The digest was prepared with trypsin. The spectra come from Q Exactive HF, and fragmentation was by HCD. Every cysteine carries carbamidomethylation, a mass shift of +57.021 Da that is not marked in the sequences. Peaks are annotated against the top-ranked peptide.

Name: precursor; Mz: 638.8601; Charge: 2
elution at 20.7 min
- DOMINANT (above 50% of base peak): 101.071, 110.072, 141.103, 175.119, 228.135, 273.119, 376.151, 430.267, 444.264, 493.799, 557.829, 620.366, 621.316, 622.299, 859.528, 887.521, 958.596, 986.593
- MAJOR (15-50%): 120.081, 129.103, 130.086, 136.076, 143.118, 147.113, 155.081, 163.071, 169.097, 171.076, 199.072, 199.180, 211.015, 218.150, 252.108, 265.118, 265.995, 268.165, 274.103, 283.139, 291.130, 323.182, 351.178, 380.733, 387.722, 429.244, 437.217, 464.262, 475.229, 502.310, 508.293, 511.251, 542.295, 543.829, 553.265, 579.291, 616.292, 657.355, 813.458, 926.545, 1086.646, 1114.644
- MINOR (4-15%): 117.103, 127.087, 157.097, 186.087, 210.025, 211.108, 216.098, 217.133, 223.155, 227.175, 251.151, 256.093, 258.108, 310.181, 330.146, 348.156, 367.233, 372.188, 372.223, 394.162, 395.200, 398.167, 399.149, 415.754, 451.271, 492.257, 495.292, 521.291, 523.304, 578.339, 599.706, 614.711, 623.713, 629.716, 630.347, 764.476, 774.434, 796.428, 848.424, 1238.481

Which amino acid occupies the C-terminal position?
G, that is, glycine.

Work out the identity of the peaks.
y2 +SG (163.071) | y3 +Q (291.130) | y7 (657.355) | y8 +R (813.458) | y9 +L (926.545) | b2 +VG (157.097) | b4 +GH (351.178) | b5 +L (464.262) | b6 +R (620.366) | b8 +PG (774.434) | b8^2 (387.722) | b9 +I (887.521) | b9^2 (444.264) | b10 +V (986.593) | b10^2 (493.799) | b11 +Q (1114.644) | b11^2 (557.829) | y3-H2O (273.119) | y3-NH3 (274.103) | y4-H2O (372.188) | y6-H2O (542.295) | y8-NH3 (796.428) | y10-H2O^2 (523.304) | a2 (129.103) | a4 (323.182) | a9 (859.528) | a10 (958.596) | precursor-NH3^2 (630.347) | int. GGH (252.108) | int. PGI (268.165) | int. PGIV (367.233) | int. PGIVQ (495.292) | Q immonium (101.071) | H immonium (110.072)

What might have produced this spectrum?
VGGHLRPGIVQSG
Probability: 99%